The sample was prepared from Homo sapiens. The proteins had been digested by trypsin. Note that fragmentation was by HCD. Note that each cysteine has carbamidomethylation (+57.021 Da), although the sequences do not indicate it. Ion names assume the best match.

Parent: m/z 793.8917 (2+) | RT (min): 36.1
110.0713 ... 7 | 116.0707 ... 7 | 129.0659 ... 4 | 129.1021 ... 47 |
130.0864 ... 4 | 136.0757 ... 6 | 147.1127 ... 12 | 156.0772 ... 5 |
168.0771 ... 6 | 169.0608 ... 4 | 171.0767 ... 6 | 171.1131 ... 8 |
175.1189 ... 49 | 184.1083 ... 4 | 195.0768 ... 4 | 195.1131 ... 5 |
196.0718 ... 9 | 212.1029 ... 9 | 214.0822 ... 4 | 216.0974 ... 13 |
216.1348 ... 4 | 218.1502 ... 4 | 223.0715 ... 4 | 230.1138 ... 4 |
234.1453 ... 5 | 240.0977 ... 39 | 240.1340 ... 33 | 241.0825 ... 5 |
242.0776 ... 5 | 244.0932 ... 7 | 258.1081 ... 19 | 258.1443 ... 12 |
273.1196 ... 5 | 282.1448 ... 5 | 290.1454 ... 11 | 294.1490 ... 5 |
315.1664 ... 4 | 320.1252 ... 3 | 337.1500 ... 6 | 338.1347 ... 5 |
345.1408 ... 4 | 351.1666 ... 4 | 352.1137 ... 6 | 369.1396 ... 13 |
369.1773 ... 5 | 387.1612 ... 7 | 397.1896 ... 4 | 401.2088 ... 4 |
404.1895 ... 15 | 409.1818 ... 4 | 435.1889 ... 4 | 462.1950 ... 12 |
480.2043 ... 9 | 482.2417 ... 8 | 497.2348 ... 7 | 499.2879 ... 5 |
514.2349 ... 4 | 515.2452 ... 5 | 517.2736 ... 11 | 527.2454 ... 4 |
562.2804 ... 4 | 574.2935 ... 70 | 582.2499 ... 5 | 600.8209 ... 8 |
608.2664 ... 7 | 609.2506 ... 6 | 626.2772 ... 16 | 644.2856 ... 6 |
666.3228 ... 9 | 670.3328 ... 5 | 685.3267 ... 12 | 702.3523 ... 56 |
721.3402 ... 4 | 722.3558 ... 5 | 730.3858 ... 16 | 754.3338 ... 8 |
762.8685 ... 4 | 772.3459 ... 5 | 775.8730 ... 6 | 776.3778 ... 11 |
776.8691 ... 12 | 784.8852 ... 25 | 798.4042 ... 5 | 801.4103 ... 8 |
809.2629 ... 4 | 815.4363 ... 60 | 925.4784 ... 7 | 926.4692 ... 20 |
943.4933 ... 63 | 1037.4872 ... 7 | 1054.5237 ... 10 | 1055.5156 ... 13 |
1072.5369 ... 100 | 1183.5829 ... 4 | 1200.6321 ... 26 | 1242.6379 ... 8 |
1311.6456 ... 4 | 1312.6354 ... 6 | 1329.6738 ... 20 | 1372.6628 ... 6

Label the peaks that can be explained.
175.1189 = y1 +R, 290.1454 = y2 +D, 404.1895 = y3 +N, 517.2736 = y4 +L, 574.2935 = y5 +G, 702.3523 = y6 +Q, 815.4363 = y7 +L, 943.4933 = y8 +Q, 1072.5369 = y9 +E, 1200.6321 = y10 +K, 600.8209 = y10²⁺, 1329.6738 = y11 +E, 722.3558 = y12²⁺ +N, 258.1081 = b2 +[Acetyl]-TN, 515.2452 = b4 +EK, 644.2856 = b5 +E, 772.3459 = b6 +Q, 1183.5829 = b10, 273.1196 = y2-NH3, 387.1612 = y3-NH3, 685.3267 = y6-NH3, 798.4042 = y7-NH3, 925.4784 = y8-H2O, 926.4692 = y8-NH3, 1054.5237 = y9-H2O, 1055.5156 = y9-NH3, 240.0977 = b2-H2O, 241.0825 = b2-NH3, 369.1396 = b3-H2O, 497.2348 = b4-H2O, 626.2772 = b5-H2O, 754.3338 = b6-H2O, 527.2454 = b9-NH3²⁺, 116.0707 = a1, 230.1138 = a2, 784.8852 = prec-H2O²⁺, 171.1131 = internal-GL, 216.0974 = internal-NE-CO, 240.1340 = internal-EK-H2O, 244.0932 = internal-NE, 258.1443 = internal-EK, 499.2879 = internal-KEQL

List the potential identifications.
[Acetyl]-TNEKEQLQGLNDR - 0.99

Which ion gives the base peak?
m/z 1072.5369 is labelled y9, which refers to the last 9 residues (EQLQGLNDR), charge 1+.

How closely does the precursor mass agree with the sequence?
m/z calculated: 793.8921. Resulting error: -0.5 ppm.